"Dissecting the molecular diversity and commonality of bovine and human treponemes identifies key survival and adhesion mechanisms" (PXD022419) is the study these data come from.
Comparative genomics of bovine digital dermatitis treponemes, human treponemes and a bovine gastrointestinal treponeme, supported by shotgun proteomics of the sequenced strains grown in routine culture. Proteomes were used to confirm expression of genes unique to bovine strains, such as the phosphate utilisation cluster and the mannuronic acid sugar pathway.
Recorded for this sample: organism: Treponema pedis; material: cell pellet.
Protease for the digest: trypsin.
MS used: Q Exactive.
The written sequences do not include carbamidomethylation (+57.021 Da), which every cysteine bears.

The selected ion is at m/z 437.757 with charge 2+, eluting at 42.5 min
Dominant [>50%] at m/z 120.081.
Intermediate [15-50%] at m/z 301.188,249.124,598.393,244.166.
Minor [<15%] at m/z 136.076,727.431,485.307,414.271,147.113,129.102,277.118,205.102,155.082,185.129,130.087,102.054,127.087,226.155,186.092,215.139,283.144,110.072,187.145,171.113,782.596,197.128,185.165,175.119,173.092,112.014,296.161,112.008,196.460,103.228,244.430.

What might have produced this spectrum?
  FEIAIGPK | 0.99

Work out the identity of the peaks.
{"147.113": "y1", "244.166": "y2", "301.188": "y3", "414.271": "y4", "485.307": "y5", "598.393": "y6", "727.431": "y7", "277.118": "b2", "129.102": "y1-H2O", "130.087": "y1-NH3", "226.155": "y2-H2O", "249.124": "a2", "127.087": "GP-CO internal", "155.082": "GP internal", "171.113": "IG internal", "185.129": "IA internal", "102.054": "immonium E", "120.081": "immonium F"}

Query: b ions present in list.
b2.

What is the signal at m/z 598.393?
The peak at m/z 598.393 is assigned to y6, which represents the last 6 residues (IAIGPK), charge 1+.

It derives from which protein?
Sigma-54 dependent transcriptional regulator (TPE_1923, S5ZP51, Treponema pedis), residues 63 to 70.

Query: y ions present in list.
y1, y2, y3, y4, y5, y6 and y7.